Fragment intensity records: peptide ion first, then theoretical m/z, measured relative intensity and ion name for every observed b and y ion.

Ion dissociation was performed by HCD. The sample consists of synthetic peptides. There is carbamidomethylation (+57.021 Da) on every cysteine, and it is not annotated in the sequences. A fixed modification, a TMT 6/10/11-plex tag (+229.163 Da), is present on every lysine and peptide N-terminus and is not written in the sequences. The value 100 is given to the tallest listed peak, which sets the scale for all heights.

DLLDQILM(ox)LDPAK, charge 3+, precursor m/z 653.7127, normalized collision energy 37
272.686 14 y3++
345.197 3 b1+
376.276 24 y1+
447.313 13 y2+
458.281 8 b2+
544.366 100 y3+
571.365 14 b3+
659.393 18 y4+
686.392 26 b4+
772.477 9 y5+
814.451 71 b5+
919.512 3 y6+
927.535 35 b6+
1040.619 12 b7+
1187.654 2 b8+

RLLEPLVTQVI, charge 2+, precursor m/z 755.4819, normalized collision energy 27
132.102 1 y1+
231.170 6 y2+
359.229 2 y3+
460.277 3 y4+
476.313 2 b6++
525.847 13 b7++
576.371 12 b8++
640.400 93 b9++
689.935 100 b10++
741.482 11 b4+
769.482 6 y7+
951.619 3 b6+
1050.687 14 b7+
1151.735 7 b8+
1279.794 7 b9+

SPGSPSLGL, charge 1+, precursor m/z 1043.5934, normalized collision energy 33
189.123 2 y2+
302.207 6 y3+
317.202 91 b1+
389.239 2 y4+
471.276 23 b3+
486.292 44 y5+
558.308 100 b4+
573.324 7 y6+
630.346 1 y7+
655.361 2 b5+
727.398 83 y8+
742.393 35 b6+
855.477 29 b7+
912.499 17 b8+

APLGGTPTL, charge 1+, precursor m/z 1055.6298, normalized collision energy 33
233.150 4 y2+
301.207 80 b1+
330.202 34 y3+
398.260 15 b2+
431.250 5 y4+
511.344 35 b3+
545.293 2 y6+
568.366 23 b4+
625.387 38 b5+
658.377 2 y7+
726.435 100 b6+
755.430 57 y8+
924.535 16 b8+